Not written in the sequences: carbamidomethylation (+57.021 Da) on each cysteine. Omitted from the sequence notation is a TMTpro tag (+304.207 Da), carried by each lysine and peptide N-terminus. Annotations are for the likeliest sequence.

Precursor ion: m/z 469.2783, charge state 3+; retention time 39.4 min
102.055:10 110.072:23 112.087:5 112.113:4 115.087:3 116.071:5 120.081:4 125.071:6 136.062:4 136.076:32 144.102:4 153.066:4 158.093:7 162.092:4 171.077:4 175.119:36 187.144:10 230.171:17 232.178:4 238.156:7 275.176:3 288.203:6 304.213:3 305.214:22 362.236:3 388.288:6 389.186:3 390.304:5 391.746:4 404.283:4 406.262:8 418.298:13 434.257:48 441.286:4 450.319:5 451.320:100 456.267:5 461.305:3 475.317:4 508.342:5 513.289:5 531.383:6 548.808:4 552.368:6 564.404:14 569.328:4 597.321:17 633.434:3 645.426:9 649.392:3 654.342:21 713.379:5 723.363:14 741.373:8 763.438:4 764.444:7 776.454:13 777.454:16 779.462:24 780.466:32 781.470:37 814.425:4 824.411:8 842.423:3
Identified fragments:
451.320,y1
564.404,y2
434.257,b1
597.321,b2
654.342,b3
741.373,b4
842.423,b5
723.363,b4-18
824.411,b5-18
406.262,a1
569.328,a2
713.379,a4
814.425,a5
102.055,immonium E
136.076,immonium Y
305.214,intact tag
Best candidate: EYGSTIK (99%)
PTMs: only the fixed ones
Chemical formula: C51[13C]14H106N10[15N]4O19
Explained intensity: 44%
Backbone bonds with an ion: 6 of 6
Observed mass: 1404.813 Da
Order not fixed by the main ion series: none

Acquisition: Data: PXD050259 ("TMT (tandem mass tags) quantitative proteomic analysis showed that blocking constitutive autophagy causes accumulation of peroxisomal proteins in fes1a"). The sample was obtained from Arabidopsis thaliana. Experimental condition: material: seedlings; medium: MS solid medium. The protein sample was treated with trypsin for digestion. Spectra from Q Exactive HF, fragmentation method HCD.